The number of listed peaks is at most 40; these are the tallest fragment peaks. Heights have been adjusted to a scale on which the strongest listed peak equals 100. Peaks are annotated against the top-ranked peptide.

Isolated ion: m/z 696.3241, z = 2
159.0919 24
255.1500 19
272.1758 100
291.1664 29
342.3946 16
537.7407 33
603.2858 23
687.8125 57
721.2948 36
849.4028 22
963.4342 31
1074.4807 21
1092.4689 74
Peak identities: 291.1664: y3 +GSK; 721.2948: y7; 849.4028: y8 +K; 963.4342: y9 +N; 1092.4689: y10 +E; 603.2858: y11^2 +I; 1074.4807: y10-H2O; 537.7407: y10-H2O^2; 272.1758: a2; 687.8125: prec-NH3^2; 159.0919: imm(W)
Sequence: WIENKDDAEGSK
How sure: 99%
Modifications: none
Molecular formula: C59H90N16O23
Error: -2.0 ppm
Matched intensity: 93%
Bonds covered: 6 of 11
Organism: Eubacterium maltosivorans
Observed mass: 1390.634 Da
Order not shown by the fragments: D6-E9, G10-K12

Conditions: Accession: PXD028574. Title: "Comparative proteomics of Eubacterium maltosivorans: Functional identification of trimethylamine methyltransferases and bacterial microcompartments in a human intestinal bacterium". The sample was sourced from Eubacterium maltosivorans. Sample conditions: material: cells; medium: basal medium with 2.5 g/L peptone and 2.5 g/L yeast extract; treatment: betaine; dose: 20 mM; time: late exponential phase. Proteins were subjected to digestion with trypsin. Which instrument and fragmentation? Orbitrap Exploris 480 and HCD.